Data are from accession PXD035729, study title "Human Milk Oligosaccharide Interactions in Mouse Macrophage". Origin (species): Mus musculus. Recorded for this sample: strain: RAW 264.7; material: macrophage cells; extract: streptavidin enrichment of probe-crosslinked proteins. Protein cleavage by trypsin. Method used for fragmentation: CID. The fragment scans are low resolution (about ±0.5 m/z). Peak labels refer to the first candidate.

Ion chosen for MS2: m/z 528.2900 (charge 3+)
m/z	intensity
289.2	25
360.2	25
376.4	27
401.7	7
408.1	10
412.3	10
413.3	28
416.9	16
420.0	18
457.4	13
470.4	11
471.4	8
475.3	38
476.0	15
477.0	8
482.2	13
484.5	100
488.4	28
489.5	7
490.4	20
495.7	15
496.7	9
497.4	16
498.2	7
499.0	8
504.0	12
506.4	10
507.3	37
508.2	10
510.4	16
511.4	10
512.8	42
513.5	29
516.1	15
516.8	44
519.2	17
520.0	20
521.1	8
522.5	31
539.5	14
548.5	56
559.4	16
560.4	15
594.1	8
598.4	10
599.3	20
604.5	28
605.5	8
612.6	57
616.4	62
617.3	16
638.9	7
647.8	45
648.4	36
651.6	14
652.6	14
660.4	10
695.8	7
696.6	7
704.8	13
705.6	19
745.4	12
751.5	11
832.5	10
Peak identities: 289.2 y2 +NR, 360.2 y3 +A, 488.4 y4 +Q, 559.4 y5 +A, 616.4 y6 +G, 745.4 y7 +E, 832.5 y8 +S, 416.9 y8 2+, 490.4 y9 2+ +F, 457.4 b2 +K(tmt)V, 604.5 b3 +F, 751.5 b4 +F, 376.4 b4 2+, 420.0 b5 2+ +S, 484.5 b6 2+ +E, 512.8 b7 2+ +G, 548.5 b8 2+ +A, 612.6 b9 2+ +Q, 647.8 b10 2+ +A, 475.3 b6-H2O 2+, 638.9 b10-H2O 2+, 522.5 precursor-H2O 3+, 489.5 y4 M+1, 605.5 b3 M+1, 617.3 y6 M+1
Best candidate: K(tmt)VFFSEGAQANR
Posterior probability: 90%
Other possibilities: (tmt)-KVFFSEGAQANR (confidence 5%)
Formula: C68[13C]4H112N19[15N]O20; Calculated mass: 1581.8466 Da; Matched intensity: 55%; Protein match: Methylcrotonoyl-CoA carboxylase subunit alpha, mitochondrial (Mccc1, Q99MR8); Protein positions: 692-703; Precursor neutral mass: 1581.848 Da; Residues whose order the peaks leave open: K1-V2, N11-R12